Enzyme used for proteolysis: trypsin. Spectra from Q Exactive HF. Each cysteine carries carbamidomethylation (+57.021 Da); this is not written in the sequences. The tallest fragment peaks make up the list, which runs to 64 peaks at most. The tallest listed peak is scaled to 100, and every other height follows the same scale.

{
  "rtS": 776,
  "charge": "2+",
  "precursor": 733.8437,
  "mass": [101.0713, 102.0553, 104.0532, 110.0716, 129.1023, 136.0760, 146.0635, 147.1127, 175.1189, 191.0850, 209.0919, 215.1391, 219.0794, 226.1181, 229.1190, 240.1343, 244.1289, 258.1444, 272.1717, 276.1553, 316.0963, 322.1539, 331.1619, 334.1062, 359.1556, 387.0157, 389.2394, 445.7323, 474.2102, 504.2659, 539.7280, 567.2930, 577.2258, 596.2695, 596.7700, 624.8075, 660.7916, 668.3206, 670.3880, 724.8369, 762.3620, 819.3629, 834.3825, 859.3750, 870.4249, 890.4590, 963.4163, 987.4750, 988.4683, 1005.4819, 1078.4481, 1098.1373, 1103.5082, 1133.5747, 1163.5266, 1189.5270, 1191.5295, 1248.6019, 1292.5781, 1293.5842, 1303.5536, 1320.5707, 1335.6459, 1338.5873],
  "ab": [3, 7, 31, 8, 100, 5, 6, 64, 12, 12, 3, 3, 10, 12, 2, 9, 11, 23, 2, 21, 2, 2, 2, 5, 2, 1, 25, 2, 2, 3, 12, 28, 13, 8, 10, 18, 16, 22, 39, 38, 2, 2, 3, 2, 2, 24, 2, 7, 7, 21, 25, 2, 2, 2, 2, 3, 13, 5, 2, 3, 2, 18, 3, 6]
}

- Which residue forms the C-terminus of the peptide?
  Lysine, symbol K.

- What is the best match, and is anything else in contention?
  MSDKDTREDIQ[Deamidated]K
Assignment confidence: high

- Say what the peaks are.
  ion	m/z
y1-H2O	129.1023
y1	147.1127
precursor-H2O^2	724.8369
imm. M	104.0532
y9^2	567.2930
b9	1078.4481
y3	389.2394
y7	890.4590
y2-H2O	258.1444
y11^2	668.3206
y8	1005.4819
y2	276.1553
b11	1320.5707
y10^2	624.8075
b11^2	660.7916
b5	577.2258
b10	1191.5295
a2	191.0850
b9^2	539.7280
int DK	244.1289
b2	219.0794
b10^2+i	596.7700
b10^2	596.2695
imm. E	102.0553
y8-NH3	988.4683
y8-H2O	987.4750
y10	1248.6019
b3	334.1062
y11	1335.6459
y4	504.2659
a11+i	1293.5842
b7	834.3825
a11	1292.5781
int SDK	331.1619
y7^2	445.7323
y9	1133.5747
b11-NH3	1303.5536
b3-H2O	316.0963
int DI	229.1190
b8	963.4163
int DKD	359.1556